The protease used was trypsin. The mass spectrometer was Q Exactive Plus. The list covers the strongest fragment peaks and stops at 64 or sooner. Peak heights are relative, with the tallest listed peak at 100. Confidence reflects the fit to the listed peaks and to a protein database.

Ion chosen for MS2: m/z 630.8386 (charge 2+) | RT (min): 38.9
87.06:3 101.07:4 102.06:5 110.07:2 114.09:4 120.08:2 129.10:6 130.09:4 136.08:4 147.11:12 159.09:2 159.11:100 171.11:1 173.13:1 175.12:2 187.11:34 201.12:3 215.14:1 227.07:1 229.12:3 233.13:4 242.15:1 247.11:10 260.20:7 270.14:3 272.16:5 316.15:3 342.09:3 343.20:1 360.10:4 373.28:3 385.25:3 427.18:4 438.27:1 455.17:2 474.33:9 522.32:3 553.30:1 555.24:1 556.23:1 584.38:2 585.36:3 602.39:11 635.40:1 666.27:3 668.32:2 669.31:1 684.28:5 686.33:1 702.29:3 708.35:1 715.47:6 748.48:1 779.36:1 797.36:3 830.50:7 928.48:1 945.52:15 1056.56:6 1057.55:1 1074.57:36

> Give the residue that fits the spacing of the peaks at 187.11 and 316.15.
The gap comes to 129.04. The residue that fits is glutamate (E), residue mass 129.04.

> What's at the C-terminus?
Lysine (K)

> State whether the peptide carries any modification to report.
No, none.

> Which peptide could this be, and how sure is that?
SVEDDIQTIIK
Match confidence: firm

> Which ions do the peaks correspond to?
[(159.11, "a2"), (1074.57, "y9"), (187.11, "b2"), (945.52, "y8"), (147.11, "y1"), (602.39, "y5"), (474.33, "y4"), (260.20, "y2"), (830.50, "y7"), (715.47, "y6"), (1056.56, "y9-H2O"), (129.10, "y1-H2O"), (102.06, "Imm-E"), (130.09, "y1-NH3"), (101.07, "Imm-Q"), (360.10, "int EDD"), (585.36, "y5-NH3"), (373.28, "y3"), (201.12, "int VE-CO"), (342.09, "int EDD-H2O"), (316.15, "b3"), (229.12, "int VE"), (584.38, "y5-H2O"), (1057.55, "y9-NH3"), (242.15, "int IQ"), (215.14, "int TI"), (343.20, "int IQT")]

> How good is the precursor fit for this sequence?
m/z calculated: 630.8377. Resulting error: +1.4 ppm.

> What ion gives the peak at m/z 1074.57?
m/z 1074.57 is identified as y9, representing the last 9 residues (EDDIQTIIK), charge 1+.

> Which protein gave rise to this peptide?
26S proteasome regulatory subunit 7 (NEZAVI_LOCUS14027, A0A9P0HQH1), residues 47 to 57.

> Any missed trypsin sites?
None present.